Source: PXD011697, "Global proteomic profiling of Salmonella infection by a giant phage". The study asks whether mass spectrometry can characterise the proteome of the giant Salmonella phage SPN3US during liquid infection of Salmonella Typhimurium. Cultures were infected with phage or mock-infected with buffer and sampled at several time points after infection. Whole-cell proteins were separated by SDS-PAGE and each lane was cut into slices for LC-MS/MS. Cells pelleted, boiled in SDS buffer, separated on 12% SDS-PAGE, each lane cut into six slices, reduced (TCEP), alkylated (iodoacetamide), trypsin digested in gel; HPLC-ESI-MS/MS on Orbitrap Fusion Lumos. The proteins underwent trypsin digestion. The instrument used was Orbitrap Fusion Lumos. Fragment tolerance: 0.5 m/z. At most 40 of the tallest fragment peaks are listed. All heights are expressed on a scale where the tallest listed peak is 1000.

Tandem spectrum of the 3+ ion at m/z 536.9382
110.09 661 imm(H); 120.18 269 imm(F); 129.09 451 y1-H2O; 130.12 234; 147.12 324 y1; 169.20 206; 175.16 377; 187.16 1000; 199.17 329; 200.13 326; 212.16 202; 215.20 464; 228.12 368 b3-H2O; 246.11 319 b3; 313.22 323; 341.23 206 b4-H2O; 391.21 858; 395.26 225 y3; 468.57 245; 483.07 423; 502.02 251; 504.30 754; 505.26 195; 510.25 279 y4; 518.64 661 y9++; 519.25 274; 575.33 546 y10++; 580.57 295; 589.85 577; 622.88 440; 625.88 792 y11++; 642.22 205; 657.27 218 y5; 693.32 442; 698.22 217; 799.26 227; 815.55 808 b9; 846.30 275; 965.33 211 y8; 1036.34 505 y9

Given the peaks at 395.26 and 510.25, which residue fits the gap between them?
With a residue mass of 115.03, aspartate (D) matches the gap of 114.99.

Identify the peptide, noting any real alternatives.
SGTLTIAGNHFDFTK, 0.99

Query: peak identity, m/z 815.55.
The peak at m/z 815.55 is the ion b9, which here means the first 9 residues (SGTLTIAGN), charge 1+.

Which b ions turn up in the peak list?
b3 and b9.